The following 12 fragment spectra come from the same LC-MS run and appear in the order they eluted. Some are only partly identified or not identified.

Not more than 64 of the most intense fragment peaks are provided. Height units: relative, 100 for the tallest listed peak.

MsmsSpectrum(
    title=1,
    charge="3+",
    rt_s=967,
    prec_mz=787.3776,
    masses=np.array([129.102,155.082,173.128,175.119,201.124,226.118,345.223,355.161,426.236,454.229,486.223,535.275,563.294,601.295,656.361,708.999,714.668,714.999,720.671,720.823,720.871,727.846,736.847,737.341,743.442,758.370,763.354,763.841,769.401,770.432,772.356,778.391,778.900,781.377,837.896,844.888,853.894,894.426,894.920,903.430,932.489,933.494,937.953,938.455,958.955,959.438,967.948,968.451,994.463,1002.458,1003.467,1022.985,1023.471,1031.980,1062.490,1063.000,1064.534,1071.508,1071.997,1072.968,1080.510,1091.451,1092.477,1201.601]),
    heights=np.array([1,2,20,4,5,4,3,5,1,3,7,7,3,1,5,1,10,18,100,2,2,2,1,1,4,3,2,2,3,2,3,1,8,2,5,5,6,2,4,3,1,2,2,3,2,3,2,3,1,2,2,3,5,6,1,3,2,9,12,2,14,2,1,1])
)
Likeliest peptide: SLPGAEVYASSNDGRVRDHC[Propionamide]R
Reliability: 75%
Ions assigned:
mz,ion
720.671,y19³⁺
173.128,a2
1080.510,y19²⁺
1071.997,y19-NH3²⁺
1071.508,y19-H2O²⁺
486.223,y3
535.275,y8²⁺
853.894,y14²⁺
1031.980,y18²⁺
1023.471,y18-NH3²⁺
201.124,b2
844.888,y14-H2O²⁺
355.161,internal-PGAE
175.119,y1
894.920,y15-NH3²⁺
226.118,internal-PGA
968.451,y16²⁺+i
1022.985,y18-H2O²⁺
454.229,internal-PGAEV
903.430,y15²⁺
772.356,y13²⁺
959.438,y16-NH3²⁺
758.370,y20³⁺
938.455,b18²⁺+i
155.082,internal-PG
763.354,y13-H2O²⁺
1003.467,y17²⁺
781.377,precursor-H2O³⁺
967.948,y16²⁺
894.426,y15-H2O²⁺
937.953,b18²⁺
763.841,y13-NH3²⁺
727.846,y12-H2O²⁺
994.463,y17-H2O²⁺
426.236,b5
736.847,y12²⁺

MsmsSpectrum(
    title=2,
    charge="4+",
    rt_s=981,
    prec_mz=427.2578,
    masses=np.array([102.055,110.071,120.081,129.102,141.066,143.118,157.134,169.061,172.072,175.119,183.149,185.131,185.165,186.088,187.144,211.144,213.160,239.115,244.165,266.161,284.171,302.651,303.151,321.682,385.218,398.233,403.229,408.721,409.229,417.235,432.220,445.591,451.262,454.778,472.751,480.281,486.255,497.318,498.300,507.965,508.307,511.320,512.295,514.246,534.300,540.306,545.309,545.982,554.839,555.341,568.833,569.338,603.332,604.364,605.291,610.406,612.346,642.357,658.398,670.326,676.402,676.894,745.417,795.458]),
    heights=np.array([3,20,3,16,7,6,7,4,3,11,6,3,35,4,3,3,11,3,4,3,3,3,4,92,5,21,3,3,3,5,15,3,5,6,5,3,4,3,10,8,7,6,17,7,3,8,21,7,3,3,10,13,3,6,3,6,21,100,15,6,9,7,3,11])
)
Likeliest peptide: GFLKRVHGGALALTHK picked at isotope +1
Reliability: 90%
Modifications: none
Calculated mass: 1703.9947 Da
Explained intensity: 15%
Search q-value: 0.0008
Protein: Transcriptional regulator, DeoR family (Amuc_0468, B2UNT6)
Ions assigned:
mz,ion
110.071,Imm-H
512.295,b10²⁺
129.102,y1-H2O
569.338,y5
498.300,y4
568.833,b11²⁺
385.218,y3
120.081,Imm-F
266.161,y2-H2O
284.171,y2

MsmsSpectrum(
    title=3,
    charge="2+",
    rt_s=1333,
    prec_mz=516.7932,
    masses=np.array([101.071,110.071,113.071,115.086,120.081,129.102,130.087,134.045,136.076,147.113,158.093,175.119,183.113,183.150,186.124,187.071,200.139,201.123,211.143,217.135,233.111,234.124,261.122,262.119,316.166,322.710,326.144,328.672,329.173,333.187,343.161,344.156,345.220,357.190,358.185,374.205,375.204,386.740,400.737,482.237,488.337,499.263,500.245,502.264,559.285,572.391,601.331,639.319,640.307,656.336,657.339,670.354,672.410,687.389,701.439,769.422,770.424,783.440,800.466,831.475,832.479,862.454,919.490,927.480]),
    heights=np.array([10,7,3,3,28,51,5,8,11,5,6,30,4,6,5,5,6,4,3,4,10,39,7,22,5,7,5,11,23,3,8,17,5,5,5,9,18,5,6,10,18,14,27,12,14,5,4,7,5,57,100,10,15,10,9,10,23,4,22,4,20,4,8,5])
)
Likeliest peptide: IGKPYIQVD
Reliability: 80%
Ions assigned:
mz,ion
800.466,b7
672.410,b6
136.076,Imm-Y
101.071,Imm-Q
233.111,y2
343.161,y3-H2O
919.490,y8
134.045,y1
400.737,b7²⁺
783.440,b7-NH3

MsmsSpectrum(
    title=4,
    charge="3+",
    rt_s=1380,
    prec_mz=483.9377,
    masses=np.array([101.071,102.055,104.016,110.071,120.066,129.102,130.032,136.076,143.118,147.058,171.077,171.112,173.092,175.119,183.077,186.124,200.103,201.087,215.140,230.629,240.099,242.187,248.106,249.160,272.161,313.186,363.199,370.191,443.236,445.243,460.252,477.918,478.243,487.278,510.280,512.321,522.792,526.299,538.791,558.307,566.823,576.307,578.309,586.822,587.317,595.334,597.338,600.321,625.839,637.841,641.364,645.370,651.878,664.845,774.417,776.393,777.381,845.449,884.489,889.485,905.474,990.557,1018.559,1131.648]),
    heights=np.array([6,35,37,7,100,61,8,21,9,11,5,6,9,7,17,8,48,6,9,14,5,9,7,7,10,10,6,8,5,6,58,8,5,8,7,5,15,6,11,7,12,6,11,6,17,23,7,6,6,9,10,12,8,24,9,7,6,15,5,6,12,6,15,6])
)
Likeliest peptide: AVSATFQALNGTLR picked at isotope +1
Reliability: 25%
Ions assigned:
mz,ion
587.317,y11-H2O²⁺
143.118,a2
477.918,precursor-NH3³⁺
186.124,y3-H2O²⁺
776.393,b8
175.119,y1
510.280,y9²⁺
171.112,b2
101.071,Imm-Q
889.485,b9

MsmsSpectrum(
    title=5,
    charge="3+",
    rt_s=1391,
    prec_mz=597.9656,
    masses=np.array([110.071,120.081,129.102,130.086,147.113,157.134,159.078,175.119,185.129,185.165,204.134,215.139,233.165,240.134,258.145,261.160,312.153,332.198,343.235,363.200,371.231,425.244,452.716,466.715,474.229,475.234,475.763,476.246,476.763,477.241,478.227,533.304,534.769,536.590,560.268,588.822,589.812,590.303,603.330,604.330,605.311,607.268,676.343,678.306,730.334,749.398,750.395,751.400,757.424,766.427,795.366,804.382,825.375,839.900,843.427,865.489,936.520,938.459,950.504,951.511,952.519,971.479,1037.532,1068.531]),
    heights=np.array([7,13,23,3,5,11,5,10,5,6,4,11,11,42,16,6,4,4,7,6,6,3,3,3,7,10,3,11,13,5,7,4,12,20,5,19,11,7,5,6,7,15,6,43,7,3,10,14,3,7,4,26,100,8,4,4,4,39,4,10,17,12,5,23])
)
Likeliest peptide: IAPGRYC[Propionamide]FHASWGAGK
Reliability: 35%
Ions assigned:
mz,ion
804.382,y14²⁺
129.102,y1-H2O
536.590,y14³⁺
258.145,y3-NH3
120.081,Imm-F
157.134,a2
839.900,y15²⁺
110.071,Imm-H
605.311,y6
676.343,y7
185.129,b2
147.113,y1
560.268,y15³⁺
204.134,y2
130.086,y1-NH3

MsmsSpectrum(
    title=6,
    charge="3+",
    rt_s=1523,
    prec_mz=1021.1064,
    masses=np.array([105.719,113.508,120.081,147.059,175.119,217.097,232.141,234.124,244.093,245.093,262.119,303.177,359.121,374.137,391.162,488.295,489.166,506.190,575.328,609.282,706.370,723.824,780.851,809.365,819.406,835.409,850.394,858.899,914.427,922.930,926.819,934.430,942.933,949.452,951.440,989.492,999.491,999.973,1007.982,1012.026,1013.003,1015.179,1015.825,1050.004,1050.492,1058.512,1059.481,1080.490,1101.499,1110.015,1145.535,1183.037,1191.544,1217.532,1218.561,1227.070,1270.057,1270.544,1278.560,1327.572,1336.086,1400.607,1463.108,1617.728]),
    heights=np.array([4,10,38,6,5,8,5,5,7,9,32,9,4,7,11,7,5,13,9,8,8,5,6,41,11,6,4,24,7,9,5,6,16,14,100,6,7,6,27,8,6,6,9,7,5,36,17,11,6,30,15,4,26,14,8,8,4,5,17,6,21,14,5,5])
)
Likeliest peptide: FNEDC[Propionamide]YCTIGQVGNTQHMNEMSGKAGR
Reliability: 75%
Ions assigned:
mz,ion
951.440,y18²⁺
809.365,y15²⁺
120.081,Imm-F
1058.512,y20²⁺
262.119,b2
1110.015,y21²⁺
1007.982,y19²⁺
1191.544,y22²⁺
858.899,y16²⁺
1336.086,y24²⁺
1278.560,y23²⁺
942.933,y18-NH3²⁺
949.452,y9
1400.607,y25²⁺
506.190,b4
1080.490,y10
391.162,b3
575.328,y6
922.930,y17²⁺
303.177,y3
245.093,b2-NH3
706.370,y7
609.282,y11²⁺
244.093,internal-NE
914.427,y17-NH3²⁺
1050.004,y20-NH3²⁺
374.137,b3-NH3
488.295,y5
835.409,y8
1327.572,y24-NH3²⁺
1101.499,y21-NH3²⁺
780.851,y14²⁺
175.119,y1
234.124,a2
1617.728,y15
723.824,y13²⁺
489.166,b4-NH3
232.141,y2
850.394,y16-NH3²⁺
359.121,internal-NED
1183.037,y22-NH3²⁺
1270.057,y23-NH3²⁺

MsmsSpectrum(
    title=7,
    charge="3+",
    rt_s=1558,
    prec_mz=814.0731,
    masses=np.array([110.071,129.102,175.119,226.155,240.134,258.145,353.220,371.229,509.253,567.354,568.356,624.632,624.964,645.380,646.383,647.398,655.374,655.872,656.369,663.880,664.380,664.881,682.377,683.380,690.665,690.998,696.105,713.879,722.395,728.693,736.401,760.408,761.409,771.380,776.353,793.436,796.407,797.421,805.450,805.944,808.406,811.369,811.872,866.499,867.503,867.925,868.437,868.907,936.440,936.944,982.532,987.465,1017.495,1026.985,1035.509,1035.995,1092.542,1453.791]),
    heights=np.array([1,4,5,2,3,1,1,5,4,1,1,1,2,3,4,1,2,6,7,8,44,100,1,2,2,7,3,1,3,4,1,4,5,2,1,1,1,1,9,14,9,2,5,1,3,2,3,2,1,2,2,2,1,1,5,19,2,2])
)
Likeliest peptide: EKLPTHIAC[Propionamide]IMDGNGRWANSR
Reliability: 35%
Ions assigned:
mz,ion
808.406,precursor-NH3³⁺
175.119,y1
371.229,b3
811.872,y14²⁺+i
509.253,y9²⁺
240.134,b2-H2O
811.369,y14²⁺
690.665,y18³⁺
936.944,y16²⁺+i
353.220,b3-H2O
110.071,Imm-H
258.145,b2
1017.495,y9
1026.985,y18-NH3²⁺
936.440,y16²⁺

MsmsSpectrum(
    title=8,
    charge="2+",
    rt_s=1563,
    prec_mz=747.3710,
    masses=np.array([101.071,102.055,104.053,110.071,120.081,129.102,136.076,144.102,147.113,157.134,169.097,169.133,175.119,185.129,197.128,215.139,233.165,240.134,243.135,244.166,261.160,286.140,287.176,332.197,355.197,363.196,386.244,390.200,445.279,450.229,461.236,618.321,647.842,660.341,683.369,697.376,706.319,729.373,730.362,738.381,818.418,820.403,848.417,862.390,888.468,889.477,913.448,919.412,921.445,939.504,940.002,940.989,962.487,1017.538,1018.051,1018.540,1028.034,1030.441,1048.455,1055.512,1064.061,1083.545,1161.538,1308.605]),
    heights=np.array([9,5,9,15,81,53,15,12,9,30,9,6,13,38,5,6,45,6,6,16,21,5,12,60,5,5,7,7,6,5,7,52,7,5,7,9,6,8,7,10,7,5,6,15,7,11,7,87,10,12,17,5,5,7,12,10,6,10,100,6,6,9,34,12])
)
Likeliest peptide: ALFIEGDEPASSTR picked at isotope +1
Reliability: 99%
Modifications: none
Calculated mass: 1491.7205 Da
Explained intensity: 62%
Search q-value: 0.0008
Protein: Probable nicotinate-nucleotide adenylyltransferase (nadD, B2UNB7)
Ions assigned:
mz,ion
1048.455,y10
919.412,y9
120.081,Imm-F
332.197,b3
618.321,y6
233.165,internal-LF-CO
185.129,b2
1161.538,y11
157.134,a2
261.160,internal-LF
862.390,y8
175.119,y1
1308.605,y12
1030.441,y10-H2O
169.097,internal-PA
390.200,internal-FIE
445.279,b4
243.135,internal-IE
215.139,internal-IE-CO
450.229,y4
363.196,y3
102.055,Imm-E

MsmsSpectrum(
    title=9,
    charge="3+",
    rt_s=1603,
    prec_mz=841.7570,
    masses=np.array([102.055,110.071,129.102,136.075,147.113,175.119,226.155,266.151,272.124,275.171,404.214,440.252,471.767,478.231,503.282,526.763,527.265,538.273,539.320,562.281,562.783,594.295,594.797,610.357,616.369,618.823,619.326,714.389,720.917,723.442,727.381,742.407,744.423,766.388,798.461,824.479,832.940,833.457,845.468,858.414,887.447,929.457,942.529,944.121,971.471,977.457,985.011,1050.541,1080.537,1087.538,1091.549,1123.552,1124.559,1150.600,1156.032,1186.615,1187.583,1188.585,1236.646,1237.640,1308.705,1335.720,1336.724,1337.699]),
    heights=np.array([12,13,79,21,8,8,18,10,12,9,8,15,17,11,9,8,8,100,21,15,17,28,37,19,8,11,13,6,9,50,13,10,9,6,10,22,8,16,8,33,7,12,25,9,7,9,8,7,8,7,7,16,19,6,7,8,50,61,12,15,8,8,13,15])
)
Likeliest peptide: SVRPTGEMPPALVPLNDDRMQAK picked at isotope +1
Reliability: 80%
Ions assigned:
mz,ion
129.102,y1-H2O
1188.585,b22²⁺
1187.583,y10
594.797,y10²⁺+i
858.414,b8
594.295,y10²⁺
1124.559,b11+i
562.783,b11²⁺+i
1123.552,b11
1237.640,b12+i
562.281,b11²⁺
1336.724,b13+i
727.381,b7
619.326,b12²⁺+i
102.055,Imm-E
1236.646,b12
618.823,b12²⁺
478.231,b9²⁺
266.151,internal-PPA
977.457,y8
527.265,b10²⁺+i
832.940,y15²⁺
1080.537,b20-NH3²⁺
526.763,b10²⁺
1335.720,b13
147.113,y1

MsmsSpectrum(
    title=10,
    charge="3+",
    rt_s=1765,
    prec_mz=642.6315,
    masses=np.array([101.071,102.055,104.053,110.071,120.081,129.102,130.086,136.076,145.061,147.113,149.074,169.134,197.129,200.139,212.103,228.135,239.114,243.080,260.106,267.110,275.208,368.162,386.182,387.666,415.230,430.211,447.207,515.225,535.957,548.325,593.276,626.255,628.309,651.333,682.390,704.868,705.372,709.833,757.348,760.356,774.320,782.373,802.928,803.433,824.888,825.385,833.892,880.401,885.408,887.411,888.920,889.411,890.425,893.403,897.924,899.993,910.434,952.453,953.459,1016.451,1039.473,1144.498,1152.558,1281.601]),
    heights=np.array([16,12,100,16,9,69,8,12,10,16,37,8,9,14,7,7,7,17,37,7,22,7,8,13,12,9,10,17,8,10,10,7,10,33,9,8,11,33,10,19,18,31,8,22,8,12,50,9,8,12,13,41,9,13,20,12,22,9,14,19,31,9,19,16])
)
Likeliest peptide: MQFTHEIEQMCC[Propionamide]VKK
Reliability: 75%
Ions assigned:
mz,ion
104.053,Imm-M
129.102,y1-H2O
833.892,y13²⁺
889.411,y14-NH3²⁺
260.106,b2
709.833,y11²⁺
651.333,y5
782.373,y6
1039.473,y8
910.434,y7
275.208,y2
897.924,y14²⁺
760.356,y12²⁺
1152.558,y9
1016.451,b8
774.320,b6
515.225,internal-FTHE
243.080,b2-NH3
147.113,y1
110.071,Imm-H
1281.601,y10
101.071,Imm-Q
387.666,b6²⁺
893.403,y7-NH3
888.920,y14-H2O²⁺
825.385,y13-NH3²⁺
887.411,b7
102.055,Imm-E
447.207,y7-NH3²⁺
548.325,y4
120.081,Imm-F
386.182,internal-FTH
824.888,y13-H2O²⁺
130.086,y1-NH3
267.110,internal-HE
239.114,internal-TH

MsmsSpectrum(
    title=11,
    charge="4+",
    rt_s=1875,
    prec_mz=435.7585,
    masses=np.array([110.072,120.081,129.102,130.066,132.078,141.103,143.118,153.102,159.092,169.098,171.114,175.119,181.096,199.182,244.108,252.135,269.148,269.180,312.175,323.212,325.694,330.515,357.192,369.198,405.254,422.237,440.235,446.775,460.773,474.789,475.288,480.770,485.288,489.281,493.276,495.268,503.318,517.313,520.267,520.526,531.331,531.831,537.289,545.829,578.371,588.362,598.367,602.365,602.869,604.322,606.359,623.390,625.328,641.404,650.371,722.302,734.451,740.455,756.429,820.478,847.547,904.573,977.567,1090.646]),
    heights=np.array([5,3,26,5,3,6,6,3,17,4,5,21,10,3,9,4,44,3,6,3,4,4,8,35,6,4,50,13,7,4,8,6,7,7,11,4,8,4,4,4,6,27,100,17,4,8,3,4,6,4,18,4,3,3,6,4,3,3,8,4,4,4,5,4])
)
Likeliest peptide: GLT[Dehydrated]PAALKWGILPAGHR
Reliability: 85%
Modifications: dehydration on T3
Calculated mass: 1738.9995 Da
Explained intensity: 72%
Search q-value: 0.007
Protein: Methionine--tRNA ligase (Amuc_2103, B2UPN4)
Ions assigned:
mz,ion
537.289,y5
440.235,y4
269.148,y5²⁺
369.198,y3
175.119,y1
606.359,b7
545.829,b11²⁺
159.092,Imm-W
493.276,b6
181.096,internal-T[Dehydrated]P
244.108,internal-WG
357.192,internal-WGI
489.281,b10²⁺
460.773,b9²⁺
485.288,internal-LKWG
141.103,internal-PA-CO
143.118,a2
650.371,y6
602.869,b12²⁺+i
312.175,y2
480.770,b10-NH3²⁺
110.072,Imm-H
977.567,b10
171.114,b2
602.365,b12²⁺
520.267,y5-NH3
1090.646,b11
169.098,internal-PA
495.268,y9-NH3²⁺
422.237,b5
325.694,y6²⁺
252.135,internal-T[Dehydrated]PA
820.478,y8
153.102,b2-H2O
734.451,b8

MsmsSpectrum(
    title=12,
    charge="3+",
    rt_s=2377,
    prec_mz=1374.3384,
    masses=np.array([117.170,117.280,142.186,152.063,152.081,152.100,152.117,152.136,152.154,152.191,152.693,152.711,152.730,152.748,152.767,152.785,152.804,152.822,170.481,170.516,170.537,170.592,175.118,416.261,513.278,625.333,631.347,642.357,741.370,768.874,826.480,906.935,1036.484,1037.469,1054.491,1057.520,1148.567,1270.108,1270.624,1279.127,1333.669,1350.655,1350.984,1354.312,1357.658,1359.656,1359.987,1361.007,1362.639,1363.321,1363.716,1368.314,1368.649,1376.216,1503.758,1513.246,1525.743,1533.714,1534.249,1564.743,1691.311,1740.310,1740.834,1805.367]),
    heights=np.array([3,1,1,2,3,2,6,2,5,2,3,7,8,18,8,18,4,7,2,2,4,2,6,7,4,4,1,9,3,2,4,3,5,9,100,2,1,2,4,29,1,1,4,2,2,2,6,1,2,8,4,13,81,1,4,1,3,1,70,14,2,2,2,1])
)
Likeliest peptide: QRVENNPTDPQTRFELGQALFDC[Propionamide]GNYTEAIPELQR
Reliability: 40%
Ions assigned:
mz,ion
1054.491,b9
1368.649,precursor-NH3³⁺
1534.249,y26²⁺
1279.127,b22²⁺
1564.743,y13
1368.314,precursor-H2O³⁺
642.357,y5
1037.469,b9-NH3
416.261,y3
175.118,y1
1036.484,b9-H2O
513.278,b4
826.480,y7
625.333,y5-NH3
1270.624,b22-NH3²⁺
741.370,b6
906.935,b15²⁺
1525.743,y26-NH3²⁺
1362.639,b12-H2O
1740.310,b30²⁺
768.874,b13²⁺
1270.108,b22-H2O²⁺
1333.669,y11

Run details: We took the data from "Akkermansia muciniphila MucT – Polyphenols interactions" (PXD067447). Species: Akkermansia muciniphila ATCC BAA-835. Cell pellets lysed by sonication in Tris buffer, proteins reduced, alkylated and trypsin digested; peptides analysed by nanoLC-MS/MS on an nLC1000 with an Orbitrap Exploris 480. Recorded for this sample: strain: MucT (ATCC BAA-835); material: cells; medium: basal medium; treatment: vehicle control; time: 21 h. The peptides result from digestion with trypsin. Fragmentation was carried out by HCD, with Orbitrap Exploris 480 as the instrument.